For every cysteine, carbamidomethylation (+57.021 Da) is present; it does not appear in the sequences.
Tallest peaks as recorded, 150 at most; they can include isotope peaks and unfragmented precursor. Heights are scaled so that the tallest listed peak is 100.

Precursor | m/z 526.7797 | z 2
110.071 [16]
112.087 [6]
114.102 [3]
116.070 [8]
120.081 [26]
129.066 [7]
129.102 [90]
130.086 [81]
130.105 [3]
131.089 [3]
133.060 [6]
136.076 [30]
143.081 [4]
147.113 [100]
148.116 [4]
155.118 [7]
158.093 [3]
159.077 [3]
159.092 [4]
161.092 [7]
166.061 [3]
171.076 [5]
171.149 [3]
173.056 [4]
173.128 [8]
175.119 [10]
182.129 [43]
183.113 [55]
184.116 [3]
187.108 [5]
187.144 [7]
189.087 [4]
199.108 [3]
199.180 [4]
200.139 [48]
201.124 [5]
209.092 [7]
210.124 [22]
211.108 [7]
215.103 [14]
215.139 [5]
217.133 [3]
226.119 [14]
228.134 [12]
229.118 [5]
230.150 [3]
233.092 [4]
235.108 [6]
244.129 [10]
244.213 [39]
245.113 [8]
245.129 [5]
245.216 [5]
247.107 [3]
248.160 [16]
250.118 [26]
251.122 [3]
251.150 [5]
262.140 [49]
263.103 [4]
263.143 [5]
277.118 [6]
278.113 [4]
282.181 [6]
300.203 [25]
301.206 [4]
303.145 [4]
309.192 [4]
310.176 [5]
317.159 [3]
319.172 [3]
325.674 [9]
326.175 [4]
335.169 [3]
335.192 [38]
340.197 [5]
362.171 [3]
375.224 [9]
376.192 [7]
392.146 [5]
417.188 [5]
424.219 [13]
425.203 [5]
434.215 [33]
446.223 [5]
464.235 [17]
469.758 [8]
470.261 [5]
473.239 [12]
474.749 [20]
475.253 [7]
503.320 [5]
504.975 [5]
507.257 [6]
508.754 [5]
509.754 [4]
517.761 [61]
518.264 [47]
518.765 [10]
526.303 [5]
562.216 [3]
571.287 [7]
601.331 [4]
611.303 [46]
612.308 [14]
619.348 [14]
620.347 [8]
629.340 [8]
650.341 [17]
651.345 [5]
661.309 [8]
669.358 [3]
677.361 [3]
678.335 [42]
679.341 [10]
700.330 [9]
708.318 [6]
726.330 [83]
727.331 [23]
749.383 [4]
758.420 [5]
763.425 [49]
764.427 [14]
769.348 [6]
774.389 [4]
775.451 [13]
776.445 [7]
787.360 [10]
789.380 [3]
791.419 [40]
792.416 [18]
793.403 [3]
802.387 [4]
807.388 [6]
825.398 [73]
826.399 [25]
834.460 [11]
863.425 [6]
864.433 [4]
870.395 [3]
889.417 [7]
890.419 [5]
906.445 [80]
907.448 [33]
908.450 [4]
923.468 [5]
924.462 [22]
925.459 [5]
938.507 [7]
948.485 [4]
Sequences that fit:
#1 NYRPFLDK - confident
Modified residues: none
Formula: C49H73N13O13
Calculated mass: 1051.5451 Da
Error: -0.2 ppm
Share of listed intensity explained: 43%
Residues the ladder does not order: P4-F5
Annotation:
y1	147.113
y2	262.140
y3	375.224
y5	619.348
y5++	310.176
y6	775.451
y7	938.507
y7++	469.758
b2	278.113
b3	434.215
b5	678.335
b6	791.419
b7	906.445
y1-H2O	129.102
y1-NH3	130.086
y2-H2O	244.129
y2-NH3	245.113
y5-H2O	601.331
y6-NH3	758.420
b3-NH3	417.188
b5-NH3	661.309
b6-NH3	774.389
b7-NH3	889.417
a2	250.118
a5	650.341
a6	763.425
internal PFLD	473.239
immonium R-NH3	112.087
immonium F	120.081
immonium Y	136.076
y1-H2O 13C	130.105
y1-NH3 13C	131.089
y1 13C	148.116
a2 13C	251.122
y2 13C	263.143
y7++ 13C	470.261
y5 13C	620.347
a5 13C	651.345
b5 13C	679.341
a6 13C	764.427
b6 13C	792.416
b7-NH3 13C	890.419
b7 13C	907.448
b7 13C2	908.450
Probably mixed in: QVVDFESTK/2 at m/z 526.77, with b2 228.134, y2 248.160, y3 335.192, y4 464.235, y5 611.303, y6 726.330, y7 825.398, y8 924.462

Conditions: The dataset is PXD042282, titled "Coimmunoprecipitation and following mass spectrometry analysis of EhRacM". Sample species: Entamoeba histolytica HM-1:IMSS. Conditions of this sample: strain: HM-1:IMSS; material: trophozoites; genotype: HA-EhRacM overexpression; treatment: DSP crosslinking; medium: BIS medium; extract: anti-HA co-immunoprecipitation eluate. Digested with trypsin. The instrument used was Orbitrap Fusion Lumos.